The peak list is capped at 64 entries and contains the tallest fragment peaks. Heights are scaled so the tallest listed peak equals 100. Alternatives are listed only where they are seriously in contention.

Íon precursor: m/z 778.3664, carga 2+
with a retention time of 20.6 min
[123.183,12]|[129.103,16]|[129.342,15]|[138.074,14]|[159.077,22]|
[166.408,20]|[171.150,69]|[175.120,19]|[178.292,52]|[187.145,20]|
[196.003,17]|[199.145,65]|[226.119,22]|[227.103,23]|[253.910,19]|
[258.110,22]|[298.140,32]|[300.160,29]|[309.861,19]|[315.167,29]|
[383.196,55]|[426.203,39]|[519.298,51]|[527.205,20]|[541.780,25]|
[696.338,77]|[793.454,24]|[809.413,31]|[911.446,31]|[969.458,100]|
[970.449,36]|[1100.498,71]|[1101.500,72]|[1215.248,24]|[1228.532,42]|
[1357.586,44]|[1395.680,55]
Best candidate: VVEQMC[Carbamidomethyl]ITQYER
Confidence in the match: almost certain, 99%
Competing matches: -
Theoretical neutral mass: 1554.7170 Da
Mass error: +0.8 ppm
Explained intensity: 44%
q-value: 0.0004
Species: Homo sapiens
Measured neutral mass: 1554.718 Da
Peaks accounted for: y7 (969.458) | y5 (696.338) | y8 13C (1101.500) | y8 (1100.498) | a2 (171.150) | b2 (199.145) | y10 (1357.586) | y9 (1228.532) | y6 (809.413) | y1 (175.120)

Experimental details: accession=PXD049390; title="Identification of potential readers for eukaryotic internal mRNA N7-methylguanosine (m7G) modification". This one is from Homo sapiens. The sample: strain: HepG2; material: cell lysate; extract: biotinylated RNA probe streptavidin pull-down; fraction: gel band 05. Digested with trypsin. Instrument for these spectra: Orbitrap Fusion Lumos.